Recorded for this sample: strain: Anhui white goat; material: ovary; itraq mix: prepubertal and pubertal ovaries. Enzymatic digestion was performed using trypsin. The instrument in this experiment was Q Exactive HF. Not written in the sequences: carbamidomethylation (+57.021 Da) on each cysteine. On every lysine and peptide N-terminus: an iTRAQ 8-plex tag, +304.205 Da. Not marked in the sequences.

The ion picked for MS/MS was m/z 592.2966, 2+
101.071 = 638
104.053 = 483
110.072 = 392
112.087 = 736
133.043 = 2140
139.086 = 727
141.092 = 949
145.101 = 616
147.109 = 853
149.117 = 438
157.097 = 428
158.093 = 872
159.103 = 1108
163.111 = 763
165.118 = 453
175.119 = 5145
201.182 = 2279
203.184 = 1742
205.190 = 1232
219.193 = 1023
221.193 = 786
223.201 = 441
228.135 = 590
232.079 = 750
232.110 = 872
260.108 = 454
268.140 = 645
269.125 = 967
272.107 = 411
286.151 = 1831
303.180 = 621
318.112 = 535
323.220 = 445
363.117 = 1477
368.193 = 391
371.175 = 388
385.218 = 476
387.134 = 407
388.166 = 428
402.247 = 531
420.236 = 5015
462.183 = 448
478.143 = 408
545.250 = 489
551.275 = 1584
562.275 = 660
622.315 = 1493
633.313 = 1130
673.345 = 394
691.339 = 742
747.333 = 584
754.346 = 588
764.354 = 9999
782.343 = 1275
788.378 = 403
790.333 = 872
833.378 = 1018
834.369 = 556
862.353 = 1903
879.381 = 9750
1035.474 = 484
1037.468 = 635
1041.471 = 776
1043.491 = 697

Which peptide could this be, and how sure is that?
{"N[+0.9840]MACVQR": "99%"}

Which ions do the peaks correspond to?
y6 (764.354), y1 (175.119), b1 (420.236), imm C(cam) (133.043), y2-NH3 (286.151), b2 (551.275), b3 (622.315), internal MAC (363.117), b4 (782.343), y5 (633.313), y1-NH3 (158.093), internal CV-CO (232.110), imm R-NH3 (112.087), y4 (562.275), imm Q (101.071), y2 (303.180), internal VQ (228.135), a4 (754.346), y6-NH3 (747.333), y3 (402.247), y4-NH3 (545.250), imm M (104.053), y3-NH3 (385.218), internal CV (260.108), internal MACV (462.183), internal CVQ (388.166)

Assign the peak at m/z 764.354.
m/z: 764.354 | Ion: y6 | Description: the last 6 residues (MACVQR), charge 1+

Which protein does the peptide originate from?
Calponin-homology (CH) domain-containing protein (A0A8C2NF36), residues 242 to 248; it is shared, with other genes numbering 3.